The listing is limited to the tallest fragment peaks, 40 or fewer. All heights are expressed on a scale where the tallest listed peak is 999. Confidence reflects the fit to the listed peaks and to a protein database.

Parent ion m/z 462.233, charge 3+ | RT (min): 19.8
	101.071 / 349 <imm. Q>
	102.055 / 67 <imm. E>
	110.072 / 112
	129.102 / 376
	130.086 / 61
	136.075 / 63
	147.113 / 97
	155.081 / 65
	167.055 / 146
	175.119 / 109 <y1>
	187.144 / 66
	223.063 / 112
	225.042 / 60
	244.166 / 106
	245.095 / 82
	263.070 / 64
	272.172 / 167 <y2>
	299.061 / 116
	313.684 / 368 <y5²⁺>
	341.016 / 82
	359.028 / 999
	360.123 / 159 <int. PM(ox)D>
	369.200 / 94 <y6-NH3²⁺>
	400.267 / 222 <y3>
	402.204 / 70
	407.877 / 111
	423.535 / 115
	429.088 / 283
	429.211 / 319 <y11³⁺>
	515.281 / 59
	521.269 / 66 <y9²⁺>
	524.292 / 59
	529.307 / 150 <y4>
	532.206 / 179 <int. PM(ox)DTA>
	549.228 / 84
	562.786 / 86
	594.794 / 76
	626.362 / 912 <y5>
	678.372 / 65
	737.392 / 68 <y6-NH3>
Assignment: VPM(ox)DTAQPEKPR
Conf.: 0.99
PTMs: oxidation on M3
Elemental formula: C58H97N17O20S
Monoisotopic mass: 1383.6816 Da
Bond coverage: 7 of 11
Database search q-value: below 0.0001
From protein: Negative elongation factor E (Nelf-E, P92204)
Location: 152-163
Taxon: Drosophila melanogaster
Neutral mass: 1383.677 Da
Order not shown by the fragments: P2-M3, D4-Q7

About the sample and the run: The specimen is from Drosophila melanogaster. Proteins were subjected to digestion with trypsin. Fragmentation: HCD; instrument: Q Exactive.